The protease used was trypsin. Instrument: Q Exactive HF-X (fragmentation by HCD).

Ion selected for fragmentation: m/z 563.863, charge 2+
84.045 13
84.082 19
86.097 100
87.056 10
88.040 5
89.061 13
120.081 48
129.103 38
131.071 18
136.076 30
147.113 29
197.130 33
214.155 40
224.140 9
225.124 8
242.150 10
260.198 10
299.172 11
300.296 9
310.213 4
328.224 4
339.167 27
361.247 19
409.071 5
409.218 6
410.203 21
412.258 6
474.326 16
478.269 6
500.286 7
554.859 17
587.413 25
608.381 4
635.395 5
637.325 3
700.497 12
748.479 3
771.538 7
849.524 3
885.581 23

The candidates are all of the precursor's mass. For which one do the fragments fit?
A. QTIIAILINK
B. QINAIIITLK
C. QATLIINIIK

B fits best. Totals of matched b and y ions: 1 for A, 9 for B and 2 for C.

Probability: 99%
Peak assignments: 147.113 y1, 260.198 y2, 361.247 y3, 474.326 y4, 587.413 y5, 700.497 y6, 771.538 y7, 885.581 y8, 242.150 b2, 129.103 y1-H2O, 224.140 b2-H2O, 225.124 b2-NH3, 339.167 b3-NH3, 409.218 b4-H2O, 410.203 b4-NH3, 635.395 b6-H2O, 748.479 b7-H2O, 849.524 b8-H2O, 214.155 a2, 554.859 p-H2O^2, 299.172 internal INA, 310.213 internal IIT-H2O, 328.224 internal IIT, 412.258 internal INAI, 84.045 immonium Q-NH3, 84.082 immonium K-NH3, 86.097 immonium L/I, 87.056 immonium N